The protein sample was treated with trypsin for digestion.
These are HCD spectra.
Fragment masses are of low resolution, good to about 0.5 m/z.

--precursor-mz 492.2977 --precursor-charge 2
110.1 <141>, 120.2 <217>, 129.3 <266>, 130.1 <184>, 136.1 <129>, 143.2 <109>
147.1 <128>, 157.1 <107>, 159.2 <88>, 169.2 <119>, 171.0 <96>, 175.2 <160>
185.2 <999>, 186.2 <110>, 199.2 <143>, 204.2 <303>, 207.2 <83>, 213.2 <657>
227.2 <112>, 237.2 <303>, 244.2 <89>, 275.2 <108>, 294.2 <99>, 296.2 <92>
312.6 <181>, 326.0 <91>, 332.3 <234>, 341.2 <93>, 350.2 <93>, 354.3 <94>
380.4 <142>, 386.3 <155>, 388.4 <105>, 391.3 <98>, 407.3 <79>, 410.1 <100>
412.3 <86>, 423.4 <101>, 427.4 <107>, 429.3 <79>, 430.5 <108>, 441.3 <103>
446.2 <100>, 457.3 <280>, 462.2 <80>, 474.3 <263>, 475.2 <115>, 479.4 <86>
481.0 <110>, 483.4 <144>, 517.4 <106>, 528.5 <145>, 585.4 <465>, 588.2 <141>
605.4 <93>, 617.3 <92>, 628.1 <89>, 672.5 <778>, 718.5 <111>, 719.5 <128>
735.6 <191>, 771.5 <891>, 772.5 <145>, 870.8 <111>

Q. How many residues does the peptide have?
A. 11 residues long.

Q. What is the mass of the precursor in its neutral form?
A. 982.581 Da, the result of (m/z minus 1.00728) times 2.

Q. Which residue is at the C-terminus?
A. Lysine [K].

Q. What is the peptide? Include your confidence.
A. LVVSGPVGAGK 0.99

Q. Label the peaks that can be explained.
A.
129.3 → y1-H2O
185.2 → a2
204.2 → y2
213.2 → b2
275.2 → y3
332.3 → y4
386.3 → y9 2+
483.4 → precursor-H2O 2+
528.5 → y6
585.4 → y7
672.5 → y8
771.5 → y9
772.5 → y9 isotope